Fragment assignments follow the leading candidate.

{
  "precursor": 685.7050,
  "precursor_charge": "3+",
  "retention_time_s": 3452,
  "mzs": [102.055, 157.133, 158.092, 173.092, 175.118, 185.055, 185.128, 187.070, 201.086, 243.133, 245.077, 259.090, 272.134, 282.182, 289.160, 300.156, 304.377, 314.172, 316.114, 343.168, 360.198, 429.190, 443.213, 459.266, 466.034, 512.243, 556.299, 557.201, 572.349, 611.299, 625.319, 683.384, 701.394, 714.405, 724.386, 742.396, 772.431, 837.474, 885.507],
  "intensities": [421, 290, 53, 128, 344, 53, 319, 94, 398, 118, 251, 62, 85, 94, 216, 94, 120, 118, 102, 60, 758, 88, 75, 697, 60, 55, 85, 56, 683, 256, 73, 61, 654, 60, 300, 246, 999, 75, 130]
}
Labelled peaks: 102.06 is E immonium, 157.13 is a2, 158.09 is y1-NH3, 173.09 is internal-AE-CO, 175.12 is y1, 185.13 is b2, 187.07 is internal-AD, 201.09 is internal-AE, 243.13 is internal-EL, 245.08 is internal-DE, 259.09 is internal-EE, 272.13 is y2-NH3, 289.16 is y2, 300.16 is internal-LAD, 314.17 is b3, 316.11 is internal-ADE, 343.17 is y3-NH3, 360.20 is y3, 443.21 is b4, 459.27 is y4, 556.30 is b5, 572.35 is y5, 625.32 is b6-H2O, 683.38 is y6-H2O, 701.39 is y6, 714.41 is a7, 724.39 is b7-H2O, 742.40 is b7, 772.43 is y7, 837.47 is b8-H2O, 885.51 is y8
Hits:
* LAEELSVLADEIAELVANR - secure
Mods: none | Theoretical neutral mass: 2054.0895 Da | Explained intensity: 91% | Cleavages seen: 13 of 18 | Protein match: Uncharacterized protein (PCOR1329_LOCUS43990, A0ABN9U020) | Position in protein: 574-592 | Neutral mass: 2054.093 Da

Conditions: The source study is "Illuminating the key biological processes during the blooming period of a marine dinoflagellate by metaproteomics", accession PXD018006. The sample analysed here came from Prorocentrum donghaiense. Recorded for this sample: material: cells (field phytoplankton); setting: coastal sea, dinoflagellate bloom area; extract: tryptic peptides, high-pH reversed-phase fraction. Protease: trypsin. Tandem mass spectra were obtained on Q Exactive HF by means of HCD fragmentation.